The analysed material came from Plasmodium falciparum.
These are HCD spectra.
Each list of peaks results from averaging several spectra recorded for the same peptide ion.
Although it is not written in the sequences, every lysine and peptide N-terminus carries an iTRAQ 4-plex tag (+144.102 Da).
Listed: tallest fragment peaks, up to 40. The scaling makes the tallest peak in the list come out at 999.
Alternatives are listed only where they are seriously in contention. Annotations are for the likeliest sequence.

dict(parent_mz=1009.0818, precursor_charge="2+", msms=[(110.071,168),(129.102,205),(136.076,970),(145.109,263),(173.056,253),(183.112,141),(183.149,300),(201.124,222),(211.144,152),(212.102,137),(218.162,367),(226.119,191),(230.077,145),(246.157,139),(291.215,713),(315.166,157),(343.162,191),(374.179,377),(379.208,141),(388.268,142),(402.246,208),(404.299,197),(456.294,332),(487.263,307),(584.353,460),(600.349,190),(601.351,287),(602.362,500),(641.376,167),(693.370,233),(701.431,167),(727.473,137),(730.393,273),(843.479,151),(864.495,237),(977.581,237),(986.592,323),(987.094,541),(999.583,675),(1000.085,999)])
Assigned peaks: 402.246 y3 +LNR; 602.362 y5 +SL; 701.431 y6 +V; 864.495 y7 +Y; 977.581 y8 +L; 246.157 b1 +T; 456.294 b3 +PL; 584.353 b4 +Q; 641.376 b5 +G; 218.162 a1; 1000.085 prec-H2O^2+; 136.076 imm(Y); 145.109 intact tag
Suggested sequence: TPLQGAQSILYVSLLNR
Confidence in the match: 99%
Lower-ranked matches: none found
Modified residues: only the fixed ones
Molecular formula: C88[13C]3H153N24[15N]O26
Calculated monoisotopic mass: 2016.1490 Da
Bonds covered: 9 of 16